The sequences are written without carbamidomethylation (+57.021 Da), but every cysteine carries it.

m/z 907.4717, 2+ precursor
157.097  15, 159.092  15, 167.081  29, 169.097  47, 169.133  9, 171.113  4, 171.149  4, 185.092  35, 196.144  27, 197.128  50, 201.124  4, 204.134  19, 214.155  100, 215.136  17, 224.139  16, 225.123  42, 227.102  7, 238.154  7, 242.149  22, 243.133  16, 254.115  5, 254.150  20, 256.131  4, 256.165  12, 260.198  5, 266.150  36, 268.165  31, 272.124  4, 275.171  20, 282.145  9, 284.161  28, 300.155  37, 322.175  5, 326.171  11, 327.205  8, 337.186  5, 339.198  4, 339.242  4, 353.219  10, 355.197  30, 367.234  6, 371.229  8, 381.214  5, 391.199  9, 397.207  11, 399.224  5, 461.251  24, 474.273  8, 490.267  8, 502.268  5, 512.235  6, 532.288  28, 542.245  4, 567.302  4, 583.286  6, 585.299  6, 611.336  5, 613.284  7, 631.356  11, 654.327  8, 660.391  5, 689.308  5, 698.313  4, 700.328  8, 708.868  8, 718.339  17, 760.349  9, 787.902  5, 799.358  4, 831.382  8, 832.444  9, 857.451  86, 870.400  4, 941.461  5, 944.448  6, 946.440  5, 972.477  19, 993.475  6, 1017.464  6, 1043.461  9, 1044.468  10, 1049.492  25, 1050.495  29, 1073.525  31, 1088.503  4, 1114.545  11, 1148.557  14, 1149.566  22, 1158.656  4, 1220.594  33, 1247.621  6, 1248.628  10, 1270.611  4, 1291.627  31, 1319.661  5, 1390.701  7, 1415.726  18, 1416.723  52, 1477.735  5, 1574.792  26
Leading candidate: ELGVPAVVGCGDATDLLK
Confidence in the match: 90%
Alternatives: n/a
Calculated mass: 1812.9292 Da | Error: -0.2 ppm | Backbone bonds with an ion: 9 of 17 | Protein match: Phosphoenolpyruvate synthase (pps, Q1LNE0) | Location: 431-448 | Organism: Cupriavidus metallidurans | Measured neutral mass: 1812.929 Da | Order not fixed by the main ion series: E1-L2, P5-A6, G9-C10, G11-D12, A13-L16, L17-K18
Peak labels:
215.136,a2
225.123,b2-H2O
243.133,b2
260.198,y2
282.145,b3-H2O
300.155,b3
371.229,a4
381.214,b4-H2O
399.224,b4
660.391,y6
832.444,y8
1049.492,y10
1050.495,y10 isotope
1148.557,y11
1247.621,y12
1415.726,y14

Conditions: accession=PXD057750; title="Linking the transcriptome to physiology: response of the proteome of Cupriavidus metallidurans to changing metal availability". The analysed material came from Cupriavidus metallidurans CH34. The sample: medium: Tris-buffered mineral salt medium with sodium gluconate. The digesting enzyme was trypsin. For these measurements the instrument was Orbitrap Exploris 480 and fragmentation was done by HCD.